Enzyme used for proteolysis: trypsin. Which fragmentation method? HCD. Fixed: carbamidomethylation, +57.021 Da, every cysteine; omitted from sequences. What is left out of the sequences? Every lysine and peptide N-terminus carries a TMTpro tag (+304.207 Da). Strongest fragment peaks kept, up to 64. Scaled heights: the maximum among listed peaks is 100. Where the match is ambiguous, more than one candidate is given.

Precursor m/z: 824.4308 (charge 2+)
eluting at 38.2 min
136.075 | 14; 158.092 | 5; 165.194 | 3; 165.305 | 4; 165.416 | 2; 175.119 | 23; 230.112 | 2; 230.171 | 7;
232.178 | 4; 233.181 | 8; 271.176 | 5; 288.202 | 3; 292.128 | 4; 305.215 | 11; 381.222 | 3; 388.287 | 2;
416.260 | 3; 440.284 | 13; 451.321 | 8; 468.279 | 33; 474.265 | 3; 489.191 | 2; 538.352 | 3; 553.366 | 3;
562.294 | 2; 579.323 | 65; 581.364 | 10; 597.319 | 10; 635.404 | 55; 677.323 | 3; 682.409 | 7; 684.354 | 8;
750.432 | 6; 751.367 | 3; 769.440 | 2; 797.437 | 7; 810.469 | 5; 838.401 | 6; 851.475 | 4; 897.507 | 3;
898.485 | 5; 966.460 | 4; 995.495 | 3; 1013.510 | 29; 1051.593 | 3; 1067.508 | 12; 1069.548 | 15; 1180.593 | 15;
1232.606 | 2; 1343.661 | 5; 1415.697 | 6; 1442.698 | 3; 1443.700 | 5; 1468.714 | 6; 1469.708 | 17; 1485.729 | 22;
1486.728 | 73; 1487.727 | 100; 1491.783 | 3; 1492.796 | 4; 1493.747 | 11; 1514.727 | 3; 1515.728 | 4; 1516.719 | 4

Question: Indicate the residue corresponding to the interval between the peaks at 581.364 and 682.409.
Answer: Taking the difference yields 101.045, in agreement with threonine (T), residue mass 101.048.

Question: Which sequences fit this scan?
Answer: YITQSGDYQLR 0.90

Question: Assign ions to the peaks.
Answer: y1 (175.119), y2 (288.202), y3 (416.260), y4 (579.323), y6 (751.367), y7 (838.401), y8 (966.460), y9 (1067.508), y10 (1180.593), b1 (468.279), b2 (581.364), b3 (682.409), b4 (810.469), b5 (897.507), b7 (1069.548), b8 (1232.606), y1-NH3 (158.092), y2-NH3 (271.176), y4-NH3 (562.294), y5-NH3 (677.323), a1 (440.284), a2 (553.366), immonium Y (136.075), whole tag (305.215)

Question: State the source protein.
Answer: AP-1 complex subunit mu-2 (AP1M2, Q9Y6Q5), residues 411 to 421.

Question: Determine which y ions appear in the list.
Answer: y1, y2, y3, y4, y6, y7, y8, y9 and y10.

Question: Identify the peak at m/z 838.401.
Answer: The peak at m/z 838.401 is the ion y7, which here means the last 7 residues (SGDYQLR), charge 1+.

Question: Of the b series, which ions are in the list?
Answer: b1, b2, b3, b4, b5, b7 and b8.